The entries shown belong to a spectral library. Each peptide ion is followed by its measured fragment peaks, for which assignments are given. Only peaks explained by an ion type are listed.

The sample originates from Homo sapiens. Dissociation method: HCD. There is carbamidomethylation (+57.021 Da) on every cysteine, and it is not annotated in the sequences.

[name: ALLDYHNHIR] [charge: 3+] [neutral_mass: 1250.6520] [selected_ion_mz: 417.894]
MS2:
• 110.072(8.2) = imm(H)
• 136.076(8.8) = imm(Y)
• 157.134(100.0) = a2+
• 175.120(15.2) = y1+
• 185.129(27.4) = b2+
• 201.125(1.4) = internal LD-CO
• 229.120(5.0) = internal LD
• 252.111(2.9) = internal HN
• 273.136(1.1) = internal YH-CO
• 288.204(6.7) = y2+
• 301.132(7.9) = internal YH
• 338.687(1.1) = y5++
• 425.263(10.7) = y3+
• 522.280(3.0) = y4-NH3+
• 529.242(1.4) = internal LDYH
• 534.271(6.5) = y8++
• 539.308(30.6) = y4+
• 676.366(10.2) = y5+
• 839.431(4.4) = y6+
• 954.460(1.4) = y7+
//
ID confidence: almost certain

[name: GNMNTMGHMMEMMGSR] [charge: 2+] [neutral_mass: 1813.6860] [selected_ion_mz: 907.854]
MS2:
• 104.053(7.4) = imm(M)
• 110.072(7.5) = imm(H)
• 172.072(17.3) = b2+
• 175.119(6.7) = y1+
• 319.173(21.8) = y3+
• 404.159(5.3) = internal NTMG
• 450.214(5.2) = y4+
• 501.177(7.9) = b5-NH3+
• 518.204(6.9) = b5+
• 555.222(5.7) = y9++
• 581.254(38.8) = y5+
• 699.777(9.3) = y12++
• 710.295(15.7) = y6+
• 756.798(11.4) = y13++
• 815.331(10.8) = a8+
• 822.320(46.4) = y14++
• 841.338(32.6) = y7+
• 843.326(19.3) = b8+
• 898.846(43.8) = p-H2O++
• 899.341(84.5) = p-NH3++
• 972.379(55.4) = y8+
• 1109.438(47.7) = y9+
• 1166.458(100.0) = y10+
• 1234.448(18.8) = b11+
• 1297.499(55.8) = y11+
• 1398.548(18.1) = y12+
• 1399.551(19.9) = y12+ 13C
• 1512.590(10.0) = y13+
//
ID confidence: almost certain

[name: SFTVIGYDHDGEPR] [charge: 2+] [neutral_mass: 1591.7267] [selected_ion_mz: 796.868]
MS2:
• 110.072(2.7) = imm(H)
• 136.076(8.3) = imm(Y)
• 173.129(8.9) = internal TV-CO
• 175.119(11.2) = y1+
• 201.124(11.4) = internal TV
• 207.113(22.4) = a2+
• 235.107(23.5) = b2+
• 272.171(44.7) = y2+
• 318.145(46.2) = b3-H2O+
• 336.155(42.7) = b3+
• 407.229(4.5) = a4+
• 417.213(37.0) = b4-H2O+
• 435.226(20.5) = b4+
• 458.235(26.1) = y4+
• 523.221(15.0) = y9++
• 573.266(9.6) = y5+
• 579.763(18.0) = y10++
• 629.296(7.2) = y11++
• 670.821(4.0) = y12-H2O++
• 679.819(10.8) = y12++
• 710.320(30.5) = y6+
• 825.347(17.2) = y7+
• 988.406(14.1) = y8+
• 1045.432(100.0) = y9+
• 1158.519(51.2) = y10+
• 1257.581(13.0) = y11+
• 1321.562(6.8) = b12+
• 1358.625(6.7) = y12+
//
ID confidence: almost certain